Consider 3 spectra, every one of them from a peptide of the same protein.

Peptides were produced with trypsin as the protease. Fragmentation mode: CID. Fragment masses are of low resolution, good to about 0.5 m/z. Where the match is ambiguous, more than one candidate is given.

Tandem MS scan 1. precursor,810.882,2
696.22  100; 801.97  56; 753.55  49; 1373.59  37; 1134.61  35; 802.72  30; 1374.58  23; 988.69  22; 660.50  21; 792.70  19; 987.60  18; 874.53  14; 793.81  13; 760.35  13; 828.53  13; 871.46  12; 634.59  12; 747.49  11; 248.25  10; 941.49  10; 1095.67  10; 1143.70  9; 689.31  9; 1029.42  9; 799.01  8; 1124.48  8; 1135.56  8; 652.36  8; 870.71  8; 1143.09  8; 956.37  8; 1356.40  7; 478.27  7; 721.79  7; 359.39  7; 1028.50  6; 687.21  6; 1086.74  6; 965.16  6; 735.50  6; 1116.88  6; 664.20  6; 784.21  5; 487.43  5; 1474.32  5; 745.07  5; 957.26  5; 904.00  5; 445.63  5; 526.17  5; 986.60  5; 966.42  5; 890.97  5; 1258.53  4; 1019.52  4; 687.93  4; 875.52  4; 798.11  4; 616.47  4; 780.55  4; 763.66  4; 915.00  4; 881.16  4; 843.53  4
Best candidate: DDAGKFLNAYYDTK, 99%
Fragment annotation: 696.22 [y12++], 801.97 [precursor-H2O++], 753.55 [y13++], 1373.59 [b12+], 1134.61 [y9+], 1374.58 [b12+ isotope], 660.50 [y11++], 987.60 [y8+], 874.53 [y7+], 760.35 [y6+], 747.49 [b7+], 248.25 [y2+], 1095.67 [b10+], 689.31 [y5+], 1135.56 [y9+ isotope], 487.43 [b5+], 1258.53 [b11+], 875.52 [y7+ isotope], 616.47 [b6-H2O+], 843.53 [b8-H2O+]

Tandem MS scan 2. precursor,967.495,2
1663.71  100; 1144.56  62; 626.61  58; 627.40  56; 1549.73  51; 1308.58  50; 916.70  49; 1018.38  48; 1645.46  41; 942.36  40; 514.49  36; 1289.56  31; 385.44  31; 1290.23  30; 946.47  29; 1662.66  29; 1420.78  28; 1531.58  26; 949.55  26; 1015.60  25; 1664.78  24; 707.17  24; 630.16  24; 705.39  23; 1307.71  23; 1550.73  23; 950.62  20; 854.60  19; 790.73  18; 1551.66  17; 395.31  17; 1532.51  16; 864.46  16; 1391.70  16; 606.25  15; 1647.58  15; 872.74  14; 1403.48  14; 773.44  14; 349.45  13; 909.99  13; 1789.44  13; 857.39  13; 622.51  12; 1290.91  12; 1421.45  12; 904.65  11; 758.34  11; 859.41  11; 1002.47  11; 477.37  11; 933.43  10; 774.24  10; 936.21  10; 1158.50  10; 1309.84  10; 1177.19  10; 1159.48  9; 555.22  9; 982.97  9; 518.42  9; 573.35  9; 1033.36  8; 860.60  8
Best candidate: AAGANLEYEVGTMIEIPR, 90%
Fragment annotation: 1663.71 [y14+], 1144.56 [y10+], 1549.73 [y13+ or b15+], 916.70 [y8+], 1018.38 [b10+], 514.49 [y4+], 1289.56 [b13-H2O+], 385.44 [y3+], 1662.66 [b16+], 1420.78 [b14+], 1015.60 [y9+], 1664.78 [y14+ isotope], 1307.71 [y11+ or b13+], 773.44 [b8-NH3+], 758.34 [y6+], 859.41 [y7+], 1158.50 [b12-H2O+], 1159.48 [b12-H2O+ isotope], 860.60 [y7+ isotope]

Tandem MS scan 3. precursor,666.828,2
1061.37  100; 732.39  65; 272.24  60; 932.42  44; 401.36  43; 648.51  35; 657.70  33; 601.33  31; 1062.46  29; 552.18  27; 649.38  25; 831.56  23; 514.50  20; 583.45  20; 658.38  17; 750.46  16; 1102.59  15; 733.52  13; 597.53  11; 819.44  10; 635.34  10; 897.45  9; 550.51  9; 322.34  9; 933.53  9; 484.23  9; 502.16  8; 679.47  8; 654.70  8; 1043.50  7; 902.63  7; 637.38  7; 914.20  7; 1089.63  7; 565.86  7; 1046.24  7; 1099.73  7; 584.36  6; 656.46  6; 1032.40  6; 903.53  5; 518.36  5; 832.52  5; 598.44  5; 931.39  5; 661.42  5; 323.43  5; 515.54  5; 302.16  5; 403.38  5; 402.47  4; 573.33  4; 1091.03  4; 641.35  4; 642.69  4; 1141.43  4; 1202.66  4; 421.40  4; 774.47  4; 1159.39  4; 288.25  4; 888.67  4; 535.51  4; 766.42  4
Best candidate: TEAEAVAM[Oxidation]IEPR, 99%
Fragment annotation: 1061.37 [b10+], 732.39 [y6+], 272.24 [y2+], 932.42 [b9+], 401.36 [y3+], 657.70 [precursor-H2O++], 601.33 [b6+], 1062.46 [b10+ isotope], 552.18 [y10++], 831.56 [y7+], 514.50 [y4+], 583.45 [b6-H2O+], 1102.59 [y10+], 733.52 [y6+ isotope], 819.44 [b8+], 933.53 [b9+ isotope], 484.23 [b5-H2O+], 502.16 [b5+], 1043.50 [b10-H2O+], 902.63 [y8+], 584.36 [b6-H2O+ isotope], 903.53 [y8+ isotope], 832.52 [y7+ isotope], 661.42 [y5+], 515.54 [y4+ isotope], 302.16 [b3+], 403.38 [a4+], 402.47 [y3+ isotope], 573.33 [a6+]

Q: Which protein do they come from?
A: Pyruvate, phosphate dikinase (SAMN02745229_00955, A0A1M5W8Z3, Butyrivibrio fibrisolvens).

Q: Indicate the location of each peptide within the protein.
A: TEAEAVAMIEPR (363-374), AAGANLEYEVGTMIEIPR (735-752), DDAGKFLNAYYDTK (784-797).

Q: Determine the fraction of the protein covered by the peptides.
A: Residues covered: 44; residues in the protein: 879; coverage: 5%.